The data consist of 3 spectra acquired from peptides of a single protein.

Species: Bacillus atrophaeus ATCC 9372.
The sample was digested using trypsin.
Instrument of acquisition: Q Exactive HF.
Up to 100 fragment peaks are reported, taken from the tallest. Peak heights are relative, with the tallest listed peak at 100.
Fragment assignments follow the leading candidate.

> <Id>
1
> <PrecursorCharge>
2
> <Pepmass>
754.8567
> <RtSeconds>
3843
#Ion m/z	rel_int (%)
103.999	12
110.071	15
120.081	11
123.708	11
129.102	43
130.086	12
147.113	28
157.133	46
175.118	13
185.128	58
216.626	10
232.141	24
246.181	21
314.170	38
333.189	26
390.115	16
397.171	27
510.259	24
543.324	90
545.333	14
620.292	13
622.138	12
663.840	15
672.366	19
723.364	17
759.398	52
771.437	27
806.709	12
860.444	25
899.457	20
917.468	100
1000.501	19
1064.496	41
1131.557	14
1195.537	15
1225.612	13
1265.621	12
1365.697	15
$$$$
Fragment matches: 917.468 -> y9+ | 543.324 -> y5+ | 185.128 -> b2+ | 759.398 -> y7+ | 157.133 -> a2+ | 1064.496 -> y10+ | 314.170 -> b3+ | 333.189 -> y3+ | 860.444 -> y8+ | 232.141 -> y2+ | 899.457 -> y9-H2O+ | 1000.501 -> y10-CH4SO+ | 672.366 -> y6+ | 1195.537 -> y11+ | 175.118 -> y1+
Possible sequences:
1) ALEMM[+15.9949]GTSEPITGR: near certain, 99%

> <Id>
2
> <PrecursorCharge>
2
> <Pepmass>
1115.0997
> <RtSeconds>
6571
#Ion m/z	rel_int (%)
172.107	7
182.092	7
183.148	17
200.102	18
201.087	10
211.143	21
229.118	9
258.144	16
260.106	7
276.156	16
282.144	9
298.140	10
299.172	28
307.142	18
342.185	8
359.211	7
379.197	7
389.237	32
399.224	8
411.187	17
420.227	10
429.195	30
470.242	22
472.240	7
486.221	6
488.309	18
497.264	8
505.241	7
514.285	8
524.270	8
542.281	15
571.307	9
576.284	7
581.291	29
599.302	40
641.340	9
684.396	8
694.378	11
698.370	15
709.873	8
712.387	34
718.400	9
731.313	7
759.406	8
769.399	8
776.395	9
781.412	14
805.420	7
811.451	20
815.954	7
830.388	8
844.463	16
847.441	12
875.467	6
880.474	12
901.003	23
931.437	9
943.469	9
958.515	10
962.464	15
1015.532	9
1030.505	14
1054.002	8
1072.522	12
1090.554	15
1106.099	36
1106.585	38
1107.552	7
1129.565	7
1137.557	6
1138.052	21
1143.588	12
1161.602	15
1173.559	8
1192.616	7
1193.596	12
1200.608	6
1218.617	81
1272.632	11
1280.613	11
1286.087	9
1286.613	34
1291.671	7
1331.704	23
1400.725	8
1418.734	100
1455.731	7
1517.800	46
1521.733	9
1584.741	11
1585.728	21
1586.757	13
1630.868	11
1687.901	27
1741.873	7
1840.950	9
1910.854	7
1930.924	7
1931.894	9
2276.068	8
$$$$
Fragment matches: 1418.734 -> y13+ | 1218.617 -> y11+ | 1517.800 -> y14+ | 599.302 -> b6+ | 1106.585 -> p-NH3++ | 1106.099 -> p-H2O++ | 712.387 -> b7+ | 389.237 -> y3+ | 429.195 -> b4+ | 581.291 -> b6-H2O+ | 1687.901 -> y16+ | 901.003 -> y17++ | 1331.704 -> y12+ | 811.451 -> b8+ | 488.309 -> y4+ | 411.187 -> b4-H2O+ | 844.463 -> y16++ | 276.156 -> y2+ | 258.144 -> y2-H2O+ | 1090.554 -> y9+ | 1161.602 -> y10+ | 962.464 -> y8+ | 542.281 -> b5+ | 880.474 -> b9-H2O+ | 847.441 -> y7+ | 1143.588 -> y10-H2O+ | 1630.868 -> y15+ | 694.378 -> b7-H2O+ | 201.087 -> b2+ | 958.515 -> y18++ | 718.400 -> y6+ | 571.307 -> a6+ | 229.118 -> int(LD) | 1840.950 -> b18+ | 684.396 -> a7+ | 759.406 -> y14++ | 399.224 -> int(LDLG) | 524.270 -> b5-H2O+ | 514.285 -> a5+ | 1400.725 -> y13-H2O+ | 709.873 -> y13++ | 815.954 -> y15++ | 1741.873 -> b17+ | 1200.608 -> y11-H2O+
Possible sequences:
1) EALDLGLVSIGAKDETEVLEK: near certain, 99%

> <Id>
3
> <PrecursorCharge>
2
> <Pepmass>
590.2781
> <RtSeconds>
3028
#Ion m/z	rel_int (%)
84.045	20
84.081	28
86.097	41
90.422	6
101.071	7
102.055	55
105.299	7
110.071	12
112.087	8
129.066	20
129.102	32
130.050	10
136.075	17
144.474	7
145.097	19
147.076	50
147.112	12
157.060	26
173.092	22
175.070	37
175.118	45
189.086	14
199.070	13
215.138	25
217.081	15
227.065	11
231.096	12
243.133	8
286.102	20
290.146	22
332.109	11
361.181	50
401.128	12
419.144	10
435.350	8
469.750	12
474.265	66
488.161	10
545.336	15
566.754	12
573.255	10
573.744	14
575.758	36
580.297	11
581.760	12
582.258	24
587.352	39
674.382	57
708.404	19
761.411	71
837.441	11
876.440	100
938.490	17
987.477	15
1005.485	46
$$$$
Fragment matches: 876.440 -> y8+ | 761.411 -> y7+ | 474.265 -> y4+ | 674.382 -> y6+ | 102.055 -> imm(E) | 361.181 -> y3+ | 147.076 -> a2+ | 1005.485 -> y9+ | 175.118 -> y1+ | 86.097 -> imm(L/I) | 587.352 -> y5+ | 175.070 -> b2+ | 157.060 -> b2-H2O+ | 290.146 -> y2+ | 286.102 -> b3-H2O+ | 84.045 -> imm(E-H2O) | 217.081 -> int(SE) | 987.477 -> y9-H2O+ | 189.086 -> int(SE-CO) | 199.070 -> int(SE-H2O) | 581.760 -> p-NH3++ | 401.128 -> b4-H2O+ | 332.109 -> int(SED) | 488.161 -> b5-H2O+ | 419.144 -> b4+ | 112.087 -> imm(R-NH3)
Possible sequences:
1) SSEDSSLLADR: near certain, 99%
Probably mixed in: ELTEYIERK (2+), giving 147.112 -> y1+ | 243.133 -> b2+ | 545.336 -> y4+ | 708.404 -> y5+ | 837.441 -> y6+ | 938.490 -> y7+

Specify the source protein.
Enoyl-CoA hydratase (BATR1942_12030, A0ABM5LZS2).

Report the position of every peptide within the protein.
SSEDSSLLADR (72-82), ALEMMGTSEPITGR (155-168), EALDLGLVSIGAKDETEVLEK (169-189).

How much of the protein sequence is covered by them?
46/258 residues (18%).